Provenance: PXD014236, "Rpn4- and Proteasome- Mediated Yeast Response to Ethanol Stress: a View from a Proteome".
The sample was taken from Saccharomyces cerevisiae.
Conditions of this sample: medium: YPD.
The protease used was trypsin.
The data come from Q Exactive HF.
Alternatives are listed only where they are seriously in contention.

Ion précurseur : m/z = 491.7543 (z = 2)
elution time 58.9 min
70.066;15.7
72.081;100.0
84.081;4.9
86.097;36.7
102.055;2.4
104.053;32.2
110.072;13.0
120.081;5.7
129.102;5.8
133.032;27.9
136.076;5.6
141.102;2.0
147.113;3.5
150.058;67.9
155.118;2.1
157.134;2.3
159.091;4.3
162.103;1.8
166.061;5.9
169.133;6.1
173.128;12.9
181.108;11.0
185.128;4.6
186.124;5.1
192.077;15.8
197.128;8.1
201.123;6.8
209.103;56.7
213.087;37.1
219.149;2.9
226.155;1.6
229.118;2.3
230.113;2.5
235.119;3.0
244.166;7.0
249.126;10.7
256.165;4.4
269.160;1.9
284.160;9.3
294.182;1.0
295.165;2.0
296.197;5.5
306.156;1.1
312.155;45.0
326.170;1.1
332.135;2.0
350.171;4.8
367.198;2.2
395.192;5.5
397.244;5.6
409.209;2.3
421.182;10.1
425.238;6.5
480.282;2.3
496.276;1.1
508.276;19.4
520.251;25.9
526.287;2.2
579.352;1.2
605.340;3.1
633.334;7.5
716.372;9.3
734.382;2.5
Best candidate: AHPDVLTVM
Reliability: 0.99
PTMs: none
Formula: C43H71N11O13S
Monoisotopic mass: 981.4954 Da
Mass error: -1.3 ppm
Explained intensity: 73%
Backbone bonds with an ion: 7 of 8
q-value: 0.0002
Species: Saccharomyces cerevisiae
Neutral mass: 981.494 Da
Specificity: one end was not made by the enzyme
Ions assigned: 72.081 -> imm V | 150.058 -> y1 | 209.103 -> b2 | 312.155 -> int(PDV) | 213.087 -> int(PD) | 86.097 -> imm L/I | 104.053 -> imm M | 520.251 -> b5 | 70.066 -> imm P | 110.072 -> imm H | 173.128 -> int(TV-28) | 181.108 -> a2 | 249.126 -> y2 | 421.182 -> b4 | 716.372 -> b7-18 | 633.334 -> b6 | 201.123 -> int(TV) | 425.238 -> int(PDVL) | 350.171 -> y3 | 605.340 -> a6 | 235.119 -> int(HP) | 734.382 -> b7 | 526.287 -> int(PDVLT) | 306.156 -> b3